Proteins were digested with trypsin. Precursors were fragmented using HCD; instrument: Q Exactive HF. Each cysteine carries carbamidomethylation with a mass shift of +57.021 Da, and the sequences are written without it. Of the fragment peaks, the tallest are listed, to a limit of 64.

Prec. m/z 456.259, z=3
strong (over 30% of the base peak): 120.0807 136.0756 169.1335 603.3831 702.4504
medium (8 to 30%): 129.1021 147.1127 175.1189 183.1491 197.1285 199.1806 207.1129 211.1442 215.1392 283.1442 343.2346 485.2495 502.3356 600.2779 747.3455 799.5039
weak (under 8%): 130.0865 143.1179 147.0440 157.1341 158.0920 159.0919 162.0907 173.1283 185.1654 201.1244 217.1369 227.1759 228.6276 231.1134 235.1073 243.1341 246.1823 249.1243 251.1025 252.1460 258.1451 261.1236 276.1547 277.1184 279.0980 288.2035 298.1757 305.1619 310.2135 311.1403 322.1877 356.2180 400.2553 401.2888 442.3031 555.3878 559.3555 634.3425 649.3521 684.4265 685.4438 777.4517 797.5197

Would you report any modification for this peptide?
Negative.

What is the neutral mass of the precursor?
1365.755 Da. Working: subtract the proton mass 1.00728 from the m/z, then multiply by 3.

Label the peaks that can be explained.
y1 +K 147.11, y2 +E 276.15, y5 +PYI 649.35, y6 +K 777.45, b2 +SF 235.11, y1-H2O 129.10, y1-NH3 130.09, y2-H2O 258.15, a2 207.11, internal EII 356.22, immonium F 120.08, immonium Y 136.08

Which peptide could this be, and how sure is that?
SFEIIKPYIEK [very high, 99%]

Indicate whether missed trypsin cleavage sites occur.
Missed sites: 0.

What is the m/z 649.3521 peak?
The ion observed at m/z 649.3521 is y5. It represents the last 5 residues (PYIEK), charge 1+.